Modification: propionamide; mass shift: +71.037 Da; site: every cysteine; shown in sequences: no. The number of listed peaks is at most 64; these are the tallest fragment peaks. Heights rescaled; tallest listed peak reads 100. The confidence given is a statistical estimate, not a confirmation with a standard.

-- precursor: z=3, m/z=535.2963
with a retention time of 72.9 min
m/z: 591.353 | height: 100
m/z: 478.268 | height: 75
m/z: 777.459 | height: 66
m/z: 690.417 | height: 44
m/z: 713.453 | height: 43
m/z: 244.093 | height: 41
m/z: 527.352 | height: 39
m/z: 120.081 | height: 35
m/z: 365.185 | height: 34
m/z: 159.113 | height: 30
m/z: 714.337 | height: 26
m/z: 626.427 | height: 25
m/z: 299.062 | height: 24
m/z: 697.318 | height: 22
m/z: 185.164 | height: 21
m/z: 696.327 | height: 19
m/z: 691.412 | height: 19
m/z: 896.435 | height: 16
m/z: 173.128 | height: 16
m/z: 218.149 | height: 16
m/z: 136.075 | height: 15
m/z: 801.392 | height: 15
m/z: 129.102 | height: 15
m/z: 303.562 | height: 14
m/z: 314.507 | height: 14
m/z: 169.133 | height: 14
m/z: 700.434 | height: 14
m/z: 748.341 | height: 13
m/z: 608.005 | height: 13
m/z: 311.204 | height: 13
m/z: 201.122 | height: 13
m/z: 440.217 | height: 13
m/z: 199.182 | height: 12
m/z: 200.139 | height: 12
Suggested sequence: LGSVNENLSVLLM(ox)AK
Reliability: 0.99
Next best: none
Modified residues: oxidation on M13; Formula: C69H122N18O23S; Calculated mass: 1602.8651 Da; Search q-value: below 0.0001; Source protein: Mitochondrial enolase superfamily member 1 (ENOSF1, Q2KIA9); Location: 332-346; Neutral mass: 1602.867 Da; Order taken from the database: L1-N7, A14-K15
Interpreted peaks:
m/z: 591.353 | height: 100 | assignment: y5
m/z: 478.268 | height: 75 | assignment: y4
m/z: 777.459 | height: 66 | assignment: y7
m/z: 690.417 | height: 44 | assignment: y6
m/z: 713.453 | height: 43 | assignment: y7-CH4SO
m/z: 244.093 | height: 41 | assignment: int(NE)
m/z: 527.352 | height: 39 | assignment: y5-CH4SO
m/z: 120.081 | height: 35 | assignment: ?
m/z: 365.185 | height: 34 | assignment: y3
m/z: 159.113 | height: 30 | assignment: ?
m/z: 714.337 | height: 26 | assignment: b7
m/z: 626.427 | height: 25 | assignment: ?
m/z: 299.062 | height: 24 | assignment: ?
m/z: 697.318 | height: 22 | assignment: b7-NH3
m/z: 185.164 | height: 21 | assignment: ?
m/z: 696.327 | height: 19 | assignment: b7-H2O
m/z: 691.412 | height: 19 | assignment: ?
m/z: 896.435 | height: 16 | assignment: b9-H2O
m/z: 173.128 | height: 16 | assignment: ?
m/z: 218.149 | height: 16 | assignment: y2
m/z: 136.075 | height: 15 | assignment: ?
m/z: 801.392 | height: 15 | assignment: ?
m/z: 129.102 | height: 15 | assignment: y1-H2O
m/z: 303.562 | height: 14 | assignment: ?
m/z: 314.507 | height: 14 | assignment: ?
m/z: 169.133 | height: 14 | assignment: ?
m/z: 700.434 | height: 14 | assignment: ?
m/z: 748.341 | height: 13 | assignment: ?
m/z: 608.005 | height: 13 | assignment: ?
m/z: 311.204 | height: 13 | assignment: ?
m/z: 201.122 | height: 13 | assignment: y2-NH3
m/z: 440.217 | height: 13 | assignment: ?
m/z: 199.182 | height: 12 | assignment: ?
m/z: 200.139 | height: 12 | assignment: y2-H2O

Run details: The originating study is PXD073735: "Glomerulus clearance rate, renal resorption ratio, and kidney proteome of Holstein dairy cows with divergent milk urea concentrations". Source species: Bos taurus. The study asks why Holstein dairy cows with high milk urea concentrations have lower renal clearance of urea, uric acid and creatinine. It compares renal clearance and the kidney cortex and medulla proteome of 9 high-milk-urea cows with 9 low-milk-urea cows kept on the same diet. Conditions of this sample: strain: German Holstein; material: kidney cortex and medulla; medium: total mixed ration, 15% crude protein. Cleavage enzyme: trypsin. The experiment used Q Exactive HF as its mass spectrometer.